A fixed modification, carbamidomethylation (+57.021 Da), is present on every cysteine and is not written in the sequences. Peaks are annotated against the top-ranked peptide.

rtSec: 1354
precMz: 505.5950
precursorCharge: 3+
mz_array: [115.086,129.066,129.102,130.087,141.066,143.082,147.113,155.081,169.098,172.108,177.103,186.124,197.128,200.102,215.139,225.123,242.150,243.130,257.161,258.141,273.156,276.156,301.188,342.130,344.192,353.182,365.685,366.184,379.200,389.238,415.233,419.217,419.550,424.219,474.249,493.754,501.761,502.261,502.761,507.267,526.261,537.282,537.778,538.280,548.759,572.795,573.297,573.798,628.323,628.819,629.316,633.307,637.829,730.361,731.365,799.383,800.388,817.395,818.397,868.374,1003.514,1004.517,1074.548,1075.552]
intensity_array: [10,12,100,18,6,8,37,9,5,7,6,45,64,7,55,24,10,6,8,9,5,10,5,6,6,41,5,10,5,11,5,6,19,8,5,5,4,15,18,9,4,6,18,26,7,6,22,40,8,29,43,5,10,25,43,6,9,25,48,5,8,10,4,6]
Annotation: 129.102 -> y1-H2O, 130.087 -> y1-NH3, 147.113 -> y1, 200.102 -> int(AAG), 215.139 -> a2, 225.123 -> b2-H2O, 243.130 -> b2, 257.161 -> int(AGK), 258.141 -> y2-H2O, 273.156 -> int(GKS), 276.156 -> y2, 342.130 -> int(PED), 344.192 -> int(AGKS), 353.182 -> b3-H2O, 365.685 -> y6++, 389.238 -> y3, 424.219 -> b4-H2O, 501.761 -> y9++, 537.282 -> y10++, 572.795 -> y11++, 633.307 -> y5, 730.361 -> y6, 799.383 -> y7-H2O, 817.395 -> y7
What it could be: {"ELQAAGKSPEDLEK": "99%"}
Modified residues: none
Chemical formula: C64H107N17O25
Monoisotopic mass: 1513.7624 Da
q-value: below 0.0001
Residues whose order the peaks leave open: E1-L2, G6-K7, E10-D11

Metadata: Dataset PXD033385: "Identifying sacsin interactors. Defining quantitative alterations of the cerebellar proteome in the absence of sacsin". The study's record names Homo sapiens and Mus musculus. Sample conditions: strain: C57BL/6; material: cerebellum; genotype: Sacs knockout; extract: whole tissue lysate (8 M urea); method: Orbitrap Exploris 480. Protease: trypsin. Fragmentation technique: HCD.